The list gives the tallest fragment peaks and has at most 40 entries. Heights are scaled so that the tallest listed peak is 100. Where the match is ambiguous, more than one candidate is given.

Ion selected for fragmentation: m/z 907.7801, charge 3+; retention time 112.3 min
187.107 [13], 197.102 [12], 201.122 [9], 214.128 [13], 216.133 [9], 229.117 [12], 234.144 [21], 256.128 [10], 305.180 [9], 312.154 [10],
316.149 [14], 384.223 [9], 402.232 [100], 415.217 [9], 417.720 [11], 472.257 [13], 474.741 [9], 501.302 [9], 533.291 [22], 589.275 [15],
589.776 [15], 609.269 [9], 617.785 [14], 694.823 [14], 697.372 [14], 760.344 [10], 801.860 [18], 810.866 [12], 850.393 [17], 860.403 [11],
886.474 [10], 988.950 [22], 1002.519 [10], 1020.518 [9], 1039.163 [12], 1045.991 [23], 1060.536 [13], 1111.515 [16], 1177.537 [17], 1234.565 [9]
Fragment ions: 197.102 -> b2-NH3, 201.122 -> int TV, 214.128 -> b2, 216.133 -> y2-H2O, 234.144 -> y2, 256.128 -> int PAS, 305.180 -> y3, 384.223 -> y4-H2O, 402.232 -> y4, 417.720 -> b8++, 474.741 -> b9++, 501.302 -> y5, 589.275 -> b11++, 589.776 -> b11++ isotope, 609.269 -> b12-NH3++, 617.785 -> b12++, 694.823 -> b14++, 697.372 -> b7, 760.344 -> b15++, 801.860 -> b16-H2O++, 810.866 -> b16++, 860.403 -> b17++, 988.950 -> b19++, 1002.519 -> y9, 1177.537 -> b11, 1234.565 -> b12
First choice: GRPAPAFHNNDGPGMTVQEIMVPASK
Estimated probability: 99%
Runners-up: none close
Mods: none | Formula: C117H185N35O36S2 | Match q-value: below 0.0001 | From protein: Far upstream element (FUSE) binding protein 1 (FUBP1, A0A671VBB2) | Taxon: Sparus aurata | Residues whose order the peaks leave open: G1-R2, P3-F7, N10-D11, P13-G14, Q18-E19, I20-M21, S25-K26

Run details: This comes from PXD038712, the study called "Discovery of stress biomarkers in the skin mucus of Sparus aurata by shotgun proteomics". Sample source (organism): Sparus aurata. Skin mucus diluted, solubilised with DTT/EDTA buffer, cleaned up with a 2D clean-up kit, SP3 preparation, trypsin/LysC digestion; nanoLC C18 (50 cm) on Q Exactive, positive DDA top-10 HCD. Sample conditions: material: skin mucus; treatment: hypoxia. The proteins underwent trypsin digestion. Instrument for these spectra: Q Exactive.